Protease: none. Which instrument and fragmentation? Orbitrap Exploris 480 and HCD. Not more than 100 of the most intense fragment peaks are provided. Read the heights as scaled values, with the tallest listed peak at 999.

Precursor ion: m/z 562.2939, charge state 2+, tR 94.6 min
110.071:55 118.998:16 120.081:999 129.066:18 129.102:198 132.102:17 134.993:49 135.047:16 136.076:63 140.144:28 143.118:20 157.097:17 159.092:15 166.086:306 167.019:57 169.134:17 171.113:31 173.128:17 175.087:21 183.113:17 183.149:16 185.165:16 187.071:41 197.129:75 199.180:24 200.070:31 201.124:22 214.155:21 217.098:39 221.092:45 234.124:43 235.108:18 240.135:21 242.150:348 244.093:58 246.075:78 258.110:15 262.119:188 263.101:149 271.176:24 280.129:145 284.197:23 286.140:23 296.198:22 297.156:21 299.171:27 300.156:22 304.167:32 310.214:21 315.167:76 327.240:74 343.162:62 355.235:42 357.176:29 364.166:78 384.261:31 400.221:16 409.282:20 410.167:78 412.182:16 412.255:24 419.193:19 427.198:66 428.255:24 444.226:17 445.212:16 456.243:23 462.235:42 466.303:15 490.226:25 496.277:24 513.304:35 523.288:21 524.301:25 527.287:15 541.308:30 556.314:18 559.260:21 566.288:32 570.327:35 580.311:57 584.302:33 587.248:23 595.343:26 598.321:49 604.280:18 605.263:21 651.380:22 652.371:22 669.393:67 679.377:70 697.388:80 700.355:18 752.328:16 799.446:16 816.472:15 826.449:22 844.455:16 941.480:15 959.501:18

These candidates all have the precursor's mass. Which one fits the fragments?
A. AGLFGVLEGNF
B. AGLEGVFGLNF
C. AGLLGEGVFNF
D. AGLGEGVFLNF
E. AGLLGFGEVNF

Answer: C (AGLLGEGVFNF).

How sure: almost certain
Peak identities:
  120.081 imm F
  129.066 b_2
  129.102 internal GV-28
  143.118 internal GL-28
  157.097 internal GV
  166.086 y_1
  171.113 internal GL
  187.071 internal GE
  214.155 a_3
  242.150 b_3
  244.093 internal GEG
  262.119 y_2-18
  263.101 y_2-17
  280.129 y_2
  284.197 internal GLL
  286.140 internal EGV
  300.156 internal LGE
  304.167 internal GVF
  327.240 a_4
  343.162 internal GEGV
  355.235 b_4
  357.176 internal LGEG
  384.261 a_5
  410.167 y_3-17
  412.255 b_5
  427.198 y_3
  523.288 b_6-18
  570.327 a_7
  580.311 b_7-18
  598.321 b_7
  669.393 a_8
  679.377 b_8-18
  697.388 b_8
  752.328 y_7-17
  826.449 b_9-18
  844.455 b_9
  941.480 b_10-17